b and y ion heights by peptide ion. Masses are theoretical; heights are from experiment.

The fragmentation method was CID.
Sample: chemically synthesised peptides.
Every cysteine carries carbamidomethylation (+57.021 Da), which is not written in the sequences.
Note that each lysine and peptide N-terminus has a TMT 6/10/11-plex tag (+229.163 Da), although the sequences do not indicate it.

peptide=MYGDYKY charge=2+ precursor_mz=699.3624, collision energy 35
pico 361.21 intens. 0.750 [b1]
pico 519.26 intens. 0.030 [y6^2]
pico 524.27 intens. 0.530 [b2]
pico 539.34 intens. 0.480 [y2]
pico 581.30 intens. 0.350 [b3]
pico 608.83 intens. 1.000 [b6^2]
pico 696.32 intens. 0.020 [b4]
pico 702.40 intens. 0.240 [y3]
pico 817.43 intens. 0.130 [y4]
pico 859.39 intens. 0.150 [b5]
pico 874.45 intens. 0.540 [y5]
pico 1037.51 intens. 0.880 [y6]

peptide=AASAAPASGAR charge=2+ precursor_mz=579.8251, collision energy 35
pico 175.12 intens. 0.080 [y1]
pico 231.13 intens. 0.020 [y5^2]
pico 246.16 intens. 0.020 [y2]
pico 301.21 intens. 0.310 [b1]
pico 303.18 intens. 0.020 [y3]
pico 350.69 intens. 0.010 [y8^2]
pico 372.24 intens. 0.180 [b2]
pico 390.21 intens. 0.040 [y4]
pico 459.28 intens. 0.230 [b3]
pico 461.25 intens. 0.130 [y5]
pico 530.31 intens. 0.470 [b4]
pico 558.30 intens. 1.000 [y6]
pico 601.35 intens. 0.870 [b5]
pico 629.34 intens. 0.230 [y7]
pico 698.40 intens. 0.040 [b6]
pico 700.37 intens. 0.190 [y8]
pico 769.44 intens. 0.230 [b7]
pico 787.41 intens. 0.360 [y9]
pico 856.47 intens. 0.120 [b8]
pico 858.44 intens. 0.480 [y10]
pico 913.49 intens. 0.120 [b9]
pico 984.53 intens. 0.170 [b10]

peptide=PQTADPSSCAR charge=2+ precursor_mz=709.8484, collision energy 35
pico 455.28 intens. 0.020 [b2]
pico 556.33 intens. 0.020 [b3]
pico 627.37 intens. 0.030 [b4]
pico 677.30 intens. 1.000 [y6]
pico 742.39 intens. 0.890 [b5]
pico 863.37 intens. 0.010 [y8]
pico 964.42 intens. 0.010 [y9]
pico 1244.58 intens. 0.010 [b10]

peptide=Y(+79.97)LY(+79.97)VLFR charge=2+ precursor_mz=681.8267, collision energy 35
pico 322.19 intens. 0.130 [y2]
pico 389.19 intens. 0.010 [y5^2]
pico 435.27 intens. 0.200 [y3]
pico 445.73 intens. 0.070 [y6^2]
pico 473.20 intens. 1.000 [b1]
pico 534.34 intens. 0.070 [y4]
pico 586.28 intens. 0.130 [b2]
pico 777.37 intens. 0.110 [y5]
pico 829.31 intens. 0.090 [b3]
pico 890.45 intens. 0.100 [y6]
pico 928.38 intens. 0.280 [b4]
pico 1041.47 intens. 0.270 [b5]
pico 1188.53 intens. 0.220 [b6]

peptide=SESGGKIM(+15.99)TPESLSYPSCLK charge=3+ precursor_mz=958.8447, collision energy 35
pico 376.28 intens. 0.160 [y1]
pico 417.24 intens. 0.040 [y5^2]
pico 446.24 intens. 0.060 [b2]
pico 489.36 intens. 0.060 [y2]
pico 498.77 intens. 0.030 [y6^2]
pico 502.79 intens. 0.040 [b6^2]
pico 533.28 intens. 0.020 [b3]
pico 542.29 intens. 0.010 [y7^2]
pico 559.33 intens. 0.100 [b7^2]
pico 590.30 intens. 0.010 [b4]
pico 632.85 intens. 0.080 [b8^2]
pico 642.35 intens. 0.050 [y9^2]
pico 647.32 intens. 0.010 [b5]
pico 649.39 intens. 0.060 [y3]
pico 683.38 intens. 0.190 [b9^2]
pico 731.90 intens. 0.020 [b10^2]
pico 736.42 intens. 0.060 [y4]
pico 755.39 intens. 0.040 [y11^2]
pico 796.42 intens. 0.270 [b11^2]
pico 805.92 intens. 0.020 [y12^2]
pico 833.48 intens. 1.000 [y5]
pico 839.94 intens. 0.170 [b12^2]
pico 879.44 intens. 0.030 [y13^2]
pico 896.48 intens. 0.240 [b13^2]
pico 935.98 intens. 0.090 [y14^2]
pico 940.00 intens. 0.370 [b14^2]
pico 996.54 intens. 0.210 [y6]
pico 1004.58 intens. 0.030 [b6]
pico 1021.53 intens. 0.260 [b15^2]
pico 1070.06 intens. 0.010 [b16^2]
pico 1083.57 intens. 0.260 [y7]
pico 1113.57 intens. 0.030 [b17^2]
pico 1114.61 intens. 0.020 [y15^2]
pico 1117.66 intens. 0.050 [b7]
pico 1143.12 intens. 0.020 [y16^2]
pico 1171.63 intens. 0.040 [y17^2]
pico 1193.59 intens. 0.040 [b18^2]
pico 1196.65 intens. 0.070 [y8]
pico 1215.14 intens. 0.100 [y18^2]
pico 1250.13 intens. 0.040 [b19^2]
pico 1264.70 intens. 0.040 [b8]
pico 1279.67 intens. 0.010 [y19^2]
pico 1283.69 intens. 0.190 [y9]
pico 1365.74 intens. 0.050 [b9]
pico 1412.73 intens. 0.030 [y10]
pico 1509.78 intens. 0.210 [y11]
pico 1610.83 intens. 0.030 [y12]
pico 1757.87 intens. 0.020 [y13]
pico 1878.99 intens. 0.010 [b14]